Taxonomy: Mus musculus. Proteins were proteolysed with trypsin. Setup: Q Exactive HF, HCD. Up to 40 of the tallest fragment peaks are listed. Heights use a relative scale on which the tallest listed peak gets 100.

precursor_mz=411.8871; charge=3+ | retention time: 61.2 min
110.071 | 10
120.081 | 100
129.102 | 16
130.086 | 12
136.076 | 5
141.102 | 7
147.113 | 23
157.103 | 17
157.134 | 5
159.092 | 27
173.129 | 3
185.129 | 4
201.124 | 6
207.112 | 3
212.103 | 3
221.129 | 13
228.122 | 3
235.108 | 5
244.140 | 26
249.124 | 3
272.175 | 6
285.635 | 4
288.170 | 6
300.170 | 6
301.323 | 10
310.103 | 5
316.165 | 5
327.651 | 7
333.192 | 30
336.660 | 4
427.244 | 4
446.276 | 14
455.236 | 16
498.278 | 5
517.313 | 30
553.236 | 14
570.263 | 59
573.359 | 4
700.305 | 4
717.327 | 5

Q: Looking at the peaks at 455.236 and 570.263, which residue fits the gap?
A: Delta = 115.027; match: aspartate (D) (residue mass 115.027).

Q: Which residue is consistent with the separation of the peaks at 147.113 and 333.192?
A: The gap amounts to 186.079; the matching residue is tryptophan (W) at residue mass 186.079.

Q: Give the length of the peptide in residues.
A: 10 residues.

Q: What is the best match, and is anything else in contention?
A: RSPNDFALWK, probability 90%

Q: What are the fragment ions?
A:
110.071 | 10 [n/a]
120.081 | 100 [immonium F]
129.102 | 16 [y1-H2O]
130.086 | 12 [y1-NH3]
136.076 | 5 [n/a]
141.102 | 7 [n/a]
147.113 | 23 [y1]
157.103 | 17 [n/a]
157.134 | 5 [internal-AL-CO]
159.092 | 27 [immonium W]
173.129 | 3 [n/a]
185.129 | 4 [internal-AL]
201.124 | 6 [n/a]
207.112 | 3 [n/a]
212.103 | 3 [internal-PN]
221.129 | 13 [n/a]
228.122 | 3 [b4²⁺]
235.108 | 5 [n/a]
244.140 | 26 [b2]
249.124 | 3 [n/a]
272.175 | 6 [internal-LW-CO]
285.635 | 4 [b5²⁺]
288.170 | 6 [n/a]
300.170 | 6 [internal-LW]
301.323 | 10 [n/a]
310.103 | 5 [n/a]
316.165 | 5 [y2-NH3]
327.651 | 7 [n/a]
333.192 | 30 [y2]
336.660 | 4 [n/a]
427.244 | 4 [a4]
446.276 | 14 [y3]
455.236 | 16 [b4]
498.278 | 5 [n/a]
517.313 | 30 [y4]
553.236 | 14 [b5-NH3]
570.263 | 59 [b5]
573.359 | 4 [n/a]
700.305 | 4 [b6-NH3]
717.327 | 5 [b6]

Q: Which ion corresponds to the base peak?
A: The peak at m/z 120.081 belongs to immonium F, i.e. the immonium ion of phenylalanine.

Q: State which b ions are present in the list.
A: b2, b4, b5 and b6.

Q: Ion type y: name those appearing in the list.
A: y1, y2, y3 and y4.

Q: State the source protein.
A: Cysteine--tRNA ligase, cytoplasmic (Cars1, Q9ER72), residues 398 to 407.